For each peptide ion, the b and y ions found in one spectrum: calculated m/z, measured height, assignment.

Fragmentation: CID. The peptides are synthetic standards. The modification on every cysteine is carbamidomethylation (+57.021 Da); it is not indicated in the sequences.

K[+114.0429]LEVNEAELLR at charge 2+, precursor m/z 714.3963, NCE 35
<pre>
moz 288.203 intensity 6 assignment y2
moz 301.187 intensity 2 assignment y5++
moz 349.695 intensity 1 assignment b5++
moz 356.229 intensity 24 assignment b2
moz 401.287 intensity 17 assignment y3
moz 414.217 intensity 2 assignment b6++
moz 422.730 intensity 1 assignment y7++
moz 472.264 intensity 4 assignment y8++
moz 485.272 intensity 34 assignment b3
moz 514.256 intensity 6 assignment b8++
moz 530.330 intensity 16 assignment y4
moz 536.785 intensity 3 assignment y9++
moz 570.798 intensity 4 assignment b9++
moz 584.340 intensity 35 assignment b4
moz 593.327 intensity 65 assignment y10++
moz 601.367 intensity 28 assignment y5
moz 627.340 intensity 7 assignment b10++
moz 698.383 intensity 37 assignment b5
moz 730.409 intensity 12 assignment y6
moz 827.426 intensity 8 assignment b6
moz 844.452 intensity 57 assignment y7
moz 898.463 intensity 9 assignment b7
moz 943.521 intensity 62 assignment y8
moz 1027.505 intensity 11 assignment b8
moz 1072.563 intensity 100 assignment y9
moz 1140.589 intensity 10 assignment b9
moz 1185.647 intensity 14 assignment y10
moz 1253.674 intensity 11 assignment b10
</pre>

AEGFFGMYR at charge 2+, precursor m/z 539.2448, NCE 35
<pre>
moz 175.119 intensity 2 assignment y1
moz 201.087 intensity 24 assignment b2
moz 258.108 intensity 12 assignment b3
moz 337.160 intensity 1 assignment y5++
moz 338.182 intensity 12 assignment y2
moz 405.177 intensity 23 assignment b4
moz 439.205 intensity 5 assignment y7++
moz 469.223 intensity 6 assignment y3
moz 503.726 intensity 5 assignment y8++
moz 526.244 intensity 54 assignment y4
moz 552.245 intensity 10 assignment b5
moz 609.267 intensity 2 assignment b6
moz 673.313 intensity 93 assignment y5
moz 740.307 intensity 6 assignment b7
moz 820.381 intensity 10 assignment y6
moz 877.403 intensity 100 assignment y7
moz 903.371 intensity 3 assignment b8
</pre>

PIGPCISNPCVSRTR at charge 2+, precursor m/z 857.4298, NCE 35
<pre>
moz 268.166 intensity 2 assignment b3
moz 276.167 intensity 5 assignment y2
moz 365.218 intensity 3 assignment b4
moz 432.268 intensity 3 assignment y3
moz 438.229 intensity 4 assignment y7++
moz 495.251 intensity 2 assignment y8++
moz 519.300 intensity 7 assignment y4
moz 525.249 intensity 10 assignment b5
moz 538.767 intensity 2 assignment y9++
moz 595.309 intensity 6 assignment y10++
moz 618.368 intensity 5 assignment y5
moz 638.333 intensity 14 assignment b6
moz 675.324 intensity 4 assignment y11++
moz 719.850 intensity 13 assignment b13++
moz 723.851 intensity 39 assignment y12++
moz 725.365 intensity 19 assignment b7
moz 752.361 intensity 100 assignment y13++
moz 770.374 intensity 7 assignment b14++
moz 778.399 intensity 5 assignment y6
moz 808.903 intensity 27 assignment y14++
moz 839.408 intensity 70 assignment b8
moz 875.452 intensity 18 assignment y7
moz 936.461 intensity 2 assignment b9
moz 989.495 intensity 9 assignment y8
moz 1076.527 intensity 10 assignment y9
moz 1096.491 intensity 3 assignment b10
moz 1189.611 intensity 3 assignment y10
moz 1195.560 intensity 6 assignment b11
moz 1282.592 intensity 2 assignment b12
moz 1349.641 intensity 3 assignment y11
moz 1438.693 intensity 5 assignment b13
moz 1446.694 intensity 2 assignment y12
moz 1503.715 intensity 2 assignment y13
moz 1539.741 intensity 10 assignment b14
</pre>

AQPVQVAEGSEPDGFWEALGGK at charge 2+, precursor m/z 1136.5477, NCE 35
<pre>
moz 374.240 intensity 3 assignment y4
moz 396.224 intensity 2 assignment b4
moz 445.277 intensity 5 assignment y5
moz 524.283 intensity 2 assignment b5
moz 574.320 intensity 4 assignment y6
moz 623.351 intensity 10 assignment b6
moz 694.388 intensity 6 assignment b7
moz 760.399 intensity 10 assignment y7
moz 823.431 intensity 13 assignment b8
moz 825.376 intensity 2 assignment y16++
moz 874.910 intensity 1 assignment y17++
moz 880.452 intensity 9 assignment b9
moz 907.467 intensity 3 assignment y8
moz 938.939 intensity 2 assignment y18++
moz 964.489 intensity 17 assignment y9
moz 967.484 intensity 10 assignment b10
moz 988.473 intensity 2 assignment y19++
moz 1037.000 intensity 100 assignment y20++
moz 1079.516 intensity 15 assignment y10
moz 1096.527 intensity 32 assignment b11
moz 1101.029 intensity 2 assignment y21++
moz 1176.568 intensity 99 assignment y11
moz 1305.611 intensity 23 assignment y12
moz 1308.607 intensity 5 assignment b13
moz 1392.643 intensity 14 assignment y13
moz 1449.664 intensity 39 assignment y14
moz 1512.697 intensity 4 assignment b15
moz 1578.707 intensity 18 assignment y15
moz 1649.744 intensity 24 assignment y16
moz 1698.776 intensity 2 assignment b16
moz 1748.813 intensity 8 assignment y17
moz 1827.818 intensity 3 assignment b17
moz 1876.871 intensity 4 assignment y18
moz 1898.856 intensity 2 assignment b18
</pre>

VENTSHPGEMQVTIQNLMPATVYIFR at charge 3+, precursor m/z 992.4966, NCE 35
<pre>
moz 483.774 intensity 2 assignment y8++
moz 549.294 intensity 2 assignment y9++
moz 598.335 intensity 11 assignment y4
moz 605.836 intensity 1 assignment y10++
moz 662.858 intensity 2 assignment y11++
moz 668.300 intensity 2 assignment b6
moz 697.403 intensity 8 assignment y5
moz 705.820 intensity 2 assignment b13++
moz 726.887 intensity 2 assignment y12++
moz 762.362 intensity 2 assignment b14++
moz 798.451 intensity 4 assignment y6
moz 826.391 intensity 5 assignment b15++
moz 833.953 intensity 3 assignment y14++
moz 869.488 intensity 4 assignment y7
moz 883.487 intensity 9 assignment y15++
moz 939.954 intensity 52 assignment b17++
moz 947.516 intensity 6 assignment y16++
moz 951.417 intensity 2 assignment b9
moz 966.541 intensity 100 assignment y8
moz 1005.475 intensity 7 assignment b18++
moz 1013.037 intensity 2 assignment y17++
moz 1077.558 intensity 1 assignment y18++
moz 1082.457 intensity 4 assignment b10
moz 1089.520 intensity 2 assignment b20++
moz 1097.581 intensity 49 assignment y9
moz 1140.043 intensity 2 assignment b21++
moz 1154.595 intensity 3 assignment y20++
moz 1189.578 intensity 6 assignment b22++
moz 1210.665 intensity 12 assignment y10
moz 1266.641 intensity 1 assignment y22++
moz 1271.109 intensity 2 assignment b23++
moz 1309.584 intensity 4 assignment b12
moz 1324.708 intensity 10 assignment y11
moz 1327.651 intensity 4 assignment b24++
moz 1374.186 intensity 1 assignment y24++
moz 1401.186 intensity 2 assignment b25++
moz 1410.632 intensity 2 assignment b13
moz 1452.767 intensity 6 assignment y12
moz 1523.716 intensity 6 assignment b14
moz 1651.774 intensity 1 assignment b15
</pre>

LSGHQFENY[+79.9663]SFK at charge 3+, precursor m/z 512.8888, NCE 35
<pre>
moz 201.123 intensity 7 assignment b2
moz 294.181 intensity 2 assignment y2
moz 335.669 intensity 2 assignment b6++
moz 369.647 intensity 5 assignment y5++
moz 381.213 intensity 5 assignment y3
moz 395.204 intensity 2 assignment b4
moz 400.190 intensity 12 assignment b7++
moz 434.168 intensity 3 assignment y6++
moz 457.212 intensity 5 assignment b8++
moz 507.702 intensity 1 assignment y7++
moz 523.262 intensity 2 assignment b5
moz 571.731 intensity 4 assignment y8++
moz 578.727 intensity 4 assignment b9++
moz 622.243 intensity 2 assignment b10++
moz 624.243 intensity 7 assignment y4
moz 640.261 intensity 4 assignment y9++
moz 668.772 intensity 100 assignment y10++
moz 670.331 intensity 7 assignment b6
moz 695.777 intensity 2 assignment b11++
moz 712.288 intensity 96 assignment y11++
moz 738.286 intensity 24 assignment y5
moz 799.373 intensity 4 assignment b7
moz 867.328 intensity 3 assignment y6
moz 1014.397 intensity 3 assignment y7
</pre>

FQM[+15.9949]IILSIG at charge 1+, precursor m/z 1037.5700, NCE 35
<pre>
moz 536.254 intensity 6 assignment b4
moz 615.408 intensity 2 assignment y6
moz 649.338 intensity 15 assignment b5
moz 762.443 intensity 37 assignment y7
moz 849.454 intensity 39 assignment b7
moz 962.538 intensity 100 assignment b8
</pre>

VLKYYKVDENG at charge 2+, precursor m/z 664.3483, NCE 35
<pre>
moz 213.160 intensity 3 assignment b2
moz 319.125 intensity 3 assignment y3
moz 331.161 intensity 1 assignment y6++
moz 341.255 intensity 6 assignment b3
moz 398.242 intensity 3 assignment b6++
moz 412.693 intensity 2 assignment y7++
moz 434.152 intensity 9 assignment y4
moz 447.776 intensity 2 assignment b7++
moz 494.225 intensity 5 assignment y8++
moz 504.318 intensity 27 assignment b4
moz 505.289 intensity 9 assignment b8++
moz 533.220 intensity 10 assignment y5
moz 558.272 intensity 100 assignment y9++
moz 569.811 intensity 11 assignment b9++
moz 614.814 intensity 18 assignment y10++
moz 626.832 intensity 27 assignment b10++
moz 667.381 intensity 3 assignment b5
moz 795.476 intensity 8 assignment b6
moz 824.378 intensity 50 assignment y7
moz 894.545 intensity 12 assignment b7
moz 987.442 intensity 76 assignment y8
moz 1009.572 intensity 14 assignment b8
moz 1115.537 intensity 16 assignment y9
moz 1138.614 intensity 10 assignment b9
</pre>

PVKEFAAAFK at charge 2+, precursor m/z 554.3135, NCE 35
<pre>
moz 197.128 intensity 10 assignment b2
moz 254.150 intensity 1 assignment y5++
moz 294.181 intensity 8 assignment y2
moz 301.171 intensity 1 assignment b5++
moz 325.223 intensity 8 assignment b3
moz 327.684 intensity 1 assignment y6++
moz 336.689 intensity 2 assignment b6++
moz 365.218 intensity 7 assignment y3
moz 392.205 intensity 2 assignment y7++
moz 407.727 intensity 3 assignment b8++
moz 436.255 intensity 15 assignment y4
moz 454.266 intensity 22 assignment b4
moz 456.253 intensity 90 assignment y8++
moz 481.261 intensity 7 assignment b9++
moz 505.787 intensity 21 assignment y9++
moz 507.293 intensity 12 assignment y5
moz 601.334 intensity 6 assignment b5
moz 654.361 intensity 46 assignment y6
moz 672.372 intensity 8 assignment b6
moz 743.409 intensity 8 assignment b7
moz 783.404 intensity 77 assignment y7
moz 814.446 intensity 12 assignment b8
moz 911.499 intensity 100 assignment y8
moz 961.514 intensity 15 assignment b9
moz 1010.567 intensity 8 assignment y9
</pre>

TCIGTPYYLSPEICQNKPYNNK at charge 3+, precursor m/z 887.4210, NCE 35
<pre>
moz 262.086 intensity 2 assignment b2
moz 375.170 intensity 3 assignment b3
moz 533.239 intensity 4 assignment b5
moz 635.315 intensity 2 assignment y5
moz 752.864 intensity 4 assignment y12++
moz 796.380 intensity 7 assignment y13++
moz 852.922 intensity 3 assignment y14++
moz 934.454 intensity 4 assignment y15++
moz 1015.986 intensity 3 assignment y16++
moz 1064.512 intensity 100 assignment y17++
moz 1115.036 intensity 13 assignment y18++
moz 1143.532 intensity 61 assignment b19++
moz 1200.554 intensity 53 assignment b20++
</pre>

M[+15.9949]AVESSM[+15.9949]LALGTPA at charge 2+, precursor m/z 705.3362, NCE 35
<pre>
moz 219.080 intensity 1 assignment b2
moz 288.155 intensity 2 assignment y3
moz 318.148 intensity 3 assignment b3
moz 345.177 intensity 16 assignment y4
moz 447.191 intensity 4 assignment b4
moz 458.261 intensity 19 assignment y5
moz 529.298 intensity 9 assignment y6
moz 534.223 intensity 3 assignment b5
moz 621.255 intensity 1 assignment b6
moz 642.382 intensity 8 assignment y7
moz 768.290 intensity 4 assignment b7
moz 789.417 intensity 2 assignment y8
moz 876.450 intensity 4 assignment y9
moz 881.374 intensity 10 assignment b8
moz 952.411 intensity 30 assignment b9
moz 963.482 intensity 6 assignment y10
moz 1065.495 intensity 61 assignment b10
moz 1092.524 intensity 7 assignment y11
moz 1122.517 intensity 9 assignment b11
moz 1223.565 intensity 100 assignment b12
moz 1262.630 intensity 2 assignment y13
</pre>